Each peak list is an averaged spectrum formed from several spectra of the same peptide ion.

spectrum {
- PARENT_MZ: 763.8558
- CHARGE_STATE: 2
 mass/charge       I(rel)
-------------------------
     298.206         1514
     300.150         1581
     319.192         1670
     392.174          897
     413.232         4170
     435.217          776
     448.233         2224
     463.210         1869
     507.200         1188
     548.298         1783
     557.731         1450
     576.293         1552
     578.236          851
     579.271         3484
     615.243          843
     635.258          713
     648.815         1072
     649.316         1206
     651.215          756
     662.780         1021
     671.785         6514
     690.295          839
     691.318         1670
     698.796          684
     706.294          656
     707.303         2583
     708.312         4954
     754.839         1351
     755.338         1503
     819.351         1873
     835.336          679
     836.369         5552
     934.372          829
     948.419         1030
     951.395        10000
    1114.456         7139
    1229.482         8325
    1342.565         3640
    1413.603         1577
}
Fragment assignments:
y(3): 319.192
y(4): 448.233
y(5): 579.271
y(6): 708.312
y(7): 836.369
y(8): 951.395
y(9): 1114.456
y(9)^2+: 557.731
y(10): 1229.482
y(10)^2+: 615.243
y(11): 1342.565
y(11)^2+: 671.785
y(12): 1413.603
y(12)^2+: 707.303
b(3): 298.206
b(4): 413.232
b(5): 576.293
b(6): 691.318
b(8): 948.419
y(6)-H2O: 690.295
y(8)-NH3: 934.372
y(11)-H2O^2+: 662.780
a(5): 548.298
p-H2O^2+: 754.839
p-NH3^2+: 755.338
ALD internal: 300.150
LDY internal: 392.174
ALDY internal: 463.210
LDYD internal: 507.200
Proposed peptides:
1. IALDYDQEMETAK	99%
Elemental formula: C65H103N15O25S
Monoisotopic mass: 1525.6970 Da
Explained intensity: 90%
Backbone bonds with an ion: 10 of 12

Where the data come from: The specimen is from Zea mays. Frag. method: CID.